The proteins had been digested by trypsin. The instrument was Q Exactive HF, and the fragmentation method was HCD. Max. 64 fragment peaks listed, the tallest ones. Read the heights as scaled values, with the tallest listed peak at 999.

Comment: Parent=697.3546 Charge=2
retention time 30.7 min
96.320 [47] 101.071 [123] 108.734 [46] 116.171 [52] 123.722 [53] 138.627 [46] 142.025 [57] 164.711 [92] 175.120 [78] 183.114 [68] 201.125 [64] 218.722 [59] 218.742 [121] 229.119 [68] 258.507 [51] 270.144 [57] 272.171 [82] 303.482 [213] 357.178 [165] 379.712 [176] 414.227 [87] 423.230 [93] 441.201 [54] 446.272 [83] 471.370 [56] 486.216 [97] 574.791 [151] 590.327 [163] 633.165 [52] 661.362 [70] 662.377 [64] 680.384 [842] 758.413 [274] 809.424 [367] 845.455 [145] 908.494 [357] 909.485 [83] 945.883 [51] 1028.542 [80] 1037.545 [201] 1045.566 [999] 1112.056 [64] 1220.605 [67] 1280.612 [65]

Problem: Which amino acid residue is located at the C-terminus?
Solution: The residue is arginine (R).

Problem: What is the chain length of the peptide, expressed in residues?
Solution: It has 12 residues.

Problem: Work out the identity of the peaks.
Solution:
* 101.071 = imm(Q)
* 175.120 = y1
* 201.125 = a2
* 229.119 = b2
* 357.178 = b3
* 446.272 = y4
* 486.216 = b4
* 574.791 = y10-NH3++
* 662.377 = y6-H2O
* 680.384 = y6
* 809.424 = y7
* 908.494 = y8
* 1037.545 = y9
* 1280.612 = y11

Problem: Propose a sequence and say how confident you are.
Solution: LDQEVEPHSALR
Assignment confidence: very high

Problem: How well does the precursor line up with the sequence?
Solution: Using the theoretical m/z of 697.3571, one obtains an error of -3.7 ppm.

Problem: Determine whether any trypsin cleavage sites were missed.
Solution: No missed cleavages.

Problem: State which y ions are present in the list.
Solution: y1, y4, y6, y7, y8, y9 and y11.